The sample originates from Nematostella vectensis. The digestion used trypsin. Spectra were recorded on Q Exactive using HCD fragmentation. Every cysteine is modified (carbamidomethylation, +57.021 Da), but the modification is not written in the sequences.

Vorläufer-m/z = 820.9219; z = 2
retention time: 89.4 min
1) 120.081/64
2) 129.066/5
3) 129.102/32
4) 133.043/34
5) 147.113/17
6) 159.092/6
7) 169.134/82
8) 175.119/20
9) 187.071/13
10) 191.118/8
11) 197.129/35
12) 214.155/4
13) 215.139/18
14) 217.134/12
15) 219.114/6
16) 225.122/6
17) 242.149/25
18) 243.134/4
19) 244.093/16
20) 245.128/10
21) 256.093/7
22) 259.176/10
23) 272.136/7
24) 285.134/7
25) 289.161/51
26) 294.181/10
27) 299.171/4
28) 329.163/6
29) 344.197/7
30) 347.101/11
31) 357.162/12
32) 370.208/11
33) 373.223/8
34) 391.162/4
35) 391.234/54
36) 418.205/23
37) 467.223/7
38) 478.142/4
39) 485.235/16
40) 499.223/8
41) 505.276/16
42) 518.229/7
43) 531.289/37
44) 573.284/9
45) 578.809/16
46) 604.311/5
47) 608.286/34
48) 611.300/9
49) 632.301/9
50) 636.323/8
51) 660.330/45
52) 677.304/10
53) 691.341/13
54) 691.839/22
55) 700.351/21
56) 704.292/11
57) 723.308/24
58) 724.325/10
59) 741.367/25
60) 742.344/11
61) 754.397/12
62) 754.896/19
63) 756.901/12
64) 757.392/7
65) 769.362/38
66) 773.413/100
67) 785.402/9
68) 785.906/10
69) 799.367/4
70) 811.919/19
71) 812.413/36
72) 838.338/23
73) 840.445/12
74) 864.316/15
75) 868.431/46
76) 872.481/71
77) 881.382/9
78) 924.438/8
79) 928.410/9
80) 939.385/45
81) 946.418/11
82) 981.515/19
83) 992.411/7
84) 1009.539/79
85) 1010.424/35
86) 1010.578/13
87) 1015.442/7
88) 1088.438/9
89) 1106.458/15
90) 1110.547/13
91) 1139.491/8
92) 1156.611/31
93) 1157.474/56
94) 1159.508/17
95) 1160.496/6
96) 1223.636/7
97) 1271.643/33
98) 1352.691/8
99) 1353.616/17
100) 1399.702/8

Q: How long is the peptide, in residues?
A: 14 residues in total.

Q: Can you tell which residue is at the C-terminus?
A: The residue is arginine (R).

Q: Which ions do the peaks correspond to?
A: imm. F at 120.081, b2 at 129.066, y1 at 175.119, a3 at 214.155, internal IE-CO at 215.139, internal IE-H2O at 225.122, b3 at 242.149, internal IE at 243.134, internal QD at 244.093, y2-NH3 at 272.136, internal FH at 285.134, y2 at 289.161, internal GLQ at 299.171, b4 at 370.208, internal QDF at 391.162, y3 at 418.205, b5-H2O at 467.223, b5 at 485.235, y8(2+) at 505.276, y4 at 531.289, y9(2+) at 578.809, a6 at 604.311, b6 at 632.301, y10(2+) at 636.323, y5 at 660.330, y11-H2O(2+) at 691.341, y11-NH3(2+) at 691.839, y11(2+) at 700.351, a7 at 741.367, y12(2+) at 756.901, b7 at 769.362, y6 at 773.413, y13(2+) at 785.402, y13(2+) iso1 at 785.906, prec-H2O(2+) at 811.919, prec-NH3(2+) at 812.413, b8 at 868.431, y7 at 872.481, b9 at 981.515, y8 at 1009.539, b10 at 1110.547, y9 at 1156.611, b11 at 1223.636, y10 at 1271.643, b12 at 1352.691, y11 at 1399.702

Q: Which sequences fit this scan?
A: AGLQDFHVIEIENR (confidence 99%)

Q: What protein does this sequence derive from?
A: Glutaredoxin-2, mitochondrial (NEMVEDRAFT_v1g227249, A7SJ69), residues 41 to 54.